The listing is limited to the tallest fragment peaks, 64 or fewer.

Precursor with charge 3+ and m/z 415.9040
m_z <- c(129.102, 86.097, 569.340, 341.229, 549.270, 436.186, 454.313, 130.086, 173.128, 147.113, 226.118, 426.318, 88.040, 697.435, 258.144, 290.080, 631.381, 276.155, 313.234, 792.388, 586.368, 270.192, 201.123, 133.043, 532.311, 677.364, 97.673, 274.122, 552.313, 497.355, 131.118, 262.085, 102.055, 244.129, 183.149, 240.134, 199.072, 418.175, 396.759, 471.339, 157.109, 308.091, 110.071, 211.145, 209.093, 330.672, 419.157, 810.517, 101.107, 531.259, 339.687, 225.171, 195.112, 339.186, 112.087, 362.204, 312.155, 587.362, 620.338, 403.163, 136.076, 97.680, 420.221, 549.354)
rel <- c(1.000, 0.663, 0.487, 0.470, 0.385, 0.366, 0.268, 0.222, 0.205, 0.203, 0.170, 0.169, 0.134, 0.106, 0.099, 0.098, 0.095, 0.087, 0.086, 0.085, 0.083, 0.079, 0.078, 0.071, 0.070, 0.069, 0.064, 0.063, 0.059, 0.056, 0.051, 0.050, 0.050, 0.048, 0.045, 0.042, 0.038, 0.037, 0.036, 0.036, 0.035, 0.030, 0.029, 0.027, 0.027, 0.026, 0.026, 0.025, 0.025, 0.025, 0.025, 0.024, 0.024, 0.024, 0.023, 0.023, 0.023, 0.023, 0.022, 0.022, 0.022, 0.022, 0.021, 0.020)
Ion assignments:
mz,ion
147.113,y1
276.155,y2
436.186,y3
549.270,y4
677.364,y5
339.186,y5^2+
792.388,y6
270.192,b2
341.229,b3
454.313,b4
569.340,b5
697.435,b6
810.517,b7
129.102,y1-18
130.086,y1-17
258.144,y2-18
418.175,y3-18
419.157,y3-17
531.259,y4-18
330.672,y5-17^2+
552.313,b5-17
396.759,b7-18^2+
313.234,a3
426.318,a4
244.129,DK internal
262.085,C[+57.0215]E-28 internal
274.122,LC[+57.0215] internal
290.080,C[+57.0215]E internal
403.163,LC[+57.0215]E internal
86.097,Imm-L/I
88.040,Imm-D
101.107,Imm-K
102.055,Imm-E
112.087,Imm-R-17
133.043,Imm-C(cam)
Match: RLALDKLC[+57.0215]EK (prob. 99%)
Calculated mass: 1244.6911 Da; Mass error: -0.7 ppm; Cleavages seen: 8 of 9; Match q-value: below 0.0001; From protein: Uncharacterized protein (LtaPh_2719700, A0A640KKQ5); Measured neutral mass: 1244.690 Da; Order not fixed by the main ion series: R1-L2

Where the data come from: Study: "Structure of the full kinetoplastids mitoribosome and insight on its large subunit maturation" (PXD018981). Organisms in this study: Leishmania tarentolae and Trypanosoma cruzi cruzi. Peptides were generated by digestion with trypsin. The instrument was Q Exactive, and the fragmentation method was HCD.